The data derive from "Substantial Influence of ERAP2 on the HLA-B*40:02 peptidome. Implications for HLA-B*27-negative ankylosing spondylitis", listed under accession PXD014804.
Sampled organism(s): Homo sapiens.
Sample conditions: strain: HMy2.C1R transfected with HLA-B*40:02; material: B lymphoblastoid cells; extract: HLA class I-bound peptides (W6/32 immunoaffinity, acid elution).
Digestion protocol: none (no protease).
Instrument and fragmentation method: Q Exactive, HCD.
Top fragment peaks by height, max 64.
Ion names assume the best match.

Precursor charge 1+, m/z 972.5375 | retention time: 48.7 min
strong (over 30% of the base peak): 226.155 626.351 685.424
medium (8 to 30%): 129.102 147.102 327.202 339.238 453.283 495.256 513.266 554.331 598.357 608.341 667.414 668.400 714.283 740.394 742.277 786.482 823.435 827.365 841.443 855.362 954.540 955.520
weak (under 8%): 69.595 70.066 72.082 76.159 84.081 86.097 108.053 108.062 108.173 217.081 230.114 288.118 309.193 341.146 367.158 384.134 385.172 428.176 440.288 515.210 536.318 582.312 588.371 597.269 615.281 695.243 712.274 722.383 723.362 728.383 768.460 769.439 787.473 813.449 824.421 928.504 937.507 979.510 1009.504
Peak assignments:
70.066  immonium P
84.081  immonium K-NH3
86.097  immonium L/I
226.155  internal PK
288.118  b(3)
309.193  internal TPK-H2O
327.202  internal TPK
339.238  internal PKI
367.158  b(4)-H2O
385.172  b(4)
440.288  internal TPKI
453.283  internal PKIN
495.256  b(5)-H2O
513.266  b(5)
554.331  internal PKINT
588.371  y(5)
598.357  a(6)
608.341  b(6)-H2O
626.351  b(6)
667.414  y(6)-H2O
668.400  y(6)-NH3
685.424  y(6)
722.383  b(7)-H2O
723.362  b(7)-NH3
740.394  b(7)
768.460  y(7)-H2O
769.439  y(7)-NH3
813.449  a(8)
823.435  b(8)-H2O
824.421  b(8)-NH3
841.443  b(8)
Likeliest peptide: GETPKINTL (0.99)
Modifications: none; Chemical formula: C42H73N11O15; Monoisotopic mass: 971.5288 Da; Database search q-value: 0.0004; Order taken from the database: G1-T3